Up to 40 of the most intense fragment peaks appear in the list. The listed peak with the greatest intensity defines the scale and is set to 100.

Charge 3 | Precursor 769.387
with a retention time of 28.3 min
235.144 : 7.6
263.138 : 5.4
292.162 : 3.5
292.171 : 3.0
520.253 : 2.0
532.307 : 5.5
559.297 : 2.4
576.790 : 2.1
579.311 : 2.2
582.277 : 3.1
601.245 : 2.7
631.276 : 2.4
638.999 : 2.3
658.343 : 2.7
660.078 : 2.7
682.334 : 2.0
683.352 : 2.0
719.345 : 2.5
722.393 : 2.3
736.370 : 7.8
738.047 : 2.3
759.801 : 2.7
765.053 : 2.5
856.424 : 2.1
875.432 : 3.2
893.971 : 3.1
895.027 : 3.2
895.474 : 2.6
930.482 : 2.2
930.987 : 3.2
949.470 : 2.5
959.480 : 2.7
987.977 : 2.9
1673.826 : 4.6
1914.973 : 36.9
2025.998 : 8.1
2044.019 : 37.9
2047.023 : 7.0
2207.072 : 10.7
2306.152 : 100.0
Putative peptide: VYEGAIDDKPTNKVEDIQGSK
Probability: 99%
Other contenders: none
Molecular formula: C99H160N26O37
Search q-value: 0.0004
Protein: Thiol-disulfide isomerase and thioredoxin (CCNA_00220, A0A0H3C425)
Protein positions: 148-168
Organism: Caulobacter vibrioides
Measured neutral mass: 2305.139 Da
Peak assignments:
2306.152: precursor
2044.019: y19
1914.973: y18
2207.072: y20
2025.998: y19-H2O
235.144: a2
532.307: y5
263.138: b2
1673.826: y15
875.432: y8
893.971: y16++
658.343: y12++
949.470: y18-NH3++
559.297: y10++
638.999: y18+++
722.393: y13++

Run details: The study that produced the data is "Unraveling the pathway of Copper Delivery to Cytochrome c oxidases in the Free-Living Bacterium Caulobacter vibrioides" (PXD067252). Derived from Caulobacter vibrioides NA1000. Experimental condition: strain: NA1000; material: whole cells. Enzyme: trypsin. Spectra were acquired on timsTOF Pro.